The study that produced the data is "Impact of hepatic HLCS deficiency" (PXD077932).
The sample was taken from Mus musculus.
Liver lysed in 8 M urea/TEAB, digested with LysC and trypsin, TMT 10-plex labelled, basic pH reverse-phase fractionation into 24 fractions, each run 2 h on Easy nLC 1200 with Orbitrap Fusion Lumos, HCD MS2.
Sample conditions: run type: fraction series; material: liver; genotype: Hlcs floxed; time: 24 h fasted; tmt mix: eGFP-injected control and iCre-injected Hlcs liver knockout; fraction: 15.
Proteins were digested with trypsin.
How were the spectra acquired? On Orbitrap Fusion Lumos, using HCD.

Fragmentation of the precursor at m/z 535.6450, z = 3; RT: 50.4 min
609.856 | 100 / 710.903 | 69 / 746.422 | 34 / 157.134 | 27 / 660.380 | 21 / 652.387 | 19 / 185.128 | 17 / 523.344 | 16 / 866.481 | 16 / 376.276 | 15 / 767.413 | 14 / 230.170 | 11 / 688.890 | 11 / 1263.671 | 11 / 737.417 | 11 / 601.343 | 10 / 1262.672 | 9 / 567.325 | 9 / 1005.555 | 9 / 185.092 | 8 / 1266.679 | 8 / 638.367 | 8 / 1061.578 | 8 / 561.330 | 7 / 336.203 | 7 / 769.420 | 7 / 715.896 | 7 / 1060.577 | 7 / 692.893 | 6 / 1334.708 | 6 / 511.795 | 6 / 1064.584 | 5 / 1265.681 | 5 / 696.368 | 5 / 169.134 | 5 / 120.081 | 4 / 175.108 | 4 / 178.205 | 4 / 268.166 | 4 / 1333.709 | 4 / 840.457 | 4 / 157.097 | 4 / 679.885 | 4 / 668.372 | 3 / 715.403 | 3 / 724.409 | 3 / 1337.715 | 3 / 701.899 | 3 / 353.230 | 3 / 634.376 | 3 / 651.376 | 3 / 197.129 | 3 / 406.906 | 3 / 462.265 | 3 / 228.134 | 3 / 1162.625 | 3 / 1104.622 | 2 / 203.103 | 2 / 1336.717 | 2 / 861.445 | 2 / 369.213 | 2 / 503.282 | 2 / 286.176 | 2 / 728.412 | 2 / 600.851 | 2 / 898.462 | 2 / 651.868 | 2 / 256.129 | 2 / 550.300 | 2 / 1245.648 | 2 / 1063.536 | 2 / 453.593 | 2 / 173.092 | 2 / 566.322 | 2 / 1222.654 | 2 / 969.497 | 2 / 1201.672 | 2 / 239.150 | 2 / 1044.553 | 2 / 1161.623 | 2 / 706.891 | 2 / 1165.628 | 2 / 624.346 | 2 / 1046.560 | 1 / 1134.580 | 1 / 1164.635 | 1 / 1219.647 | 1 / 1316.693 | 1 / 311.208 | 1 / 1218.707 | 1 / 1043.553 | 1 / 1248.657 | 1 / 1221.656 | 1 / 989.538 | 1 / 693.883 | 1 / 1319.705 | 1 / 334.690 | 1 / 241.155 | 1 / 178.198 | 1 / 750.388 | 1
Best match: LATTPVRVDEFK[TMT6plex]
Certainty: 99%
Modified residues: a TMT 6/10/11-plex tag on K12
Elemental formula: C70[13C]4H122N17[15N]O21
Matched intensity: 70%
Backbone bonds with an ion: 11 of 11
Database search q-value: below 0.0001
Source protein: Dimethylglycine dehydrogenase, mitochondrial (Dmgdh, Q9DBT9)
Location: 130-141
Peak labels: 609.86 y8++, 710.90 y10++, 746.42 y11++, 157.13 a2, 660.38 y9++, 652.39 y3, 185.13 b2, 523.34 y2, 866.48 y5, 376.28 y1, 767.41 y4, 230.17 tag ion, 737.42 y11-H2O++, 601.34 y8-NH3++, 567.33 int(PVRVD), 1005.56 y6-NH3, 185.09 int(TT-H2O), 561.33 y7++, 511.80 y6++, 696.37 int(PVRVDE), 169.13 int(PV-CO), 120.08 imm(F), 175.11 int(TT-CO), 268.17 b3-H2O, 701.90 y10-H2O++, 353.23 int(PVR), 634.38 y3-H2O, 651.38 y9-H2O++, 197.13 int(PV), 1104.62 y7-NH3, 203.10 int(TT), 369.21 b4-H2O, 503.28 y6-NH3++, 286.18 b3, 600.85 y8-H2O++, 651.87 y9-NH3++, 173.09 int(AT), 1201.67 y8-NH3, 1218.71 y8, 750.39 y4-NH3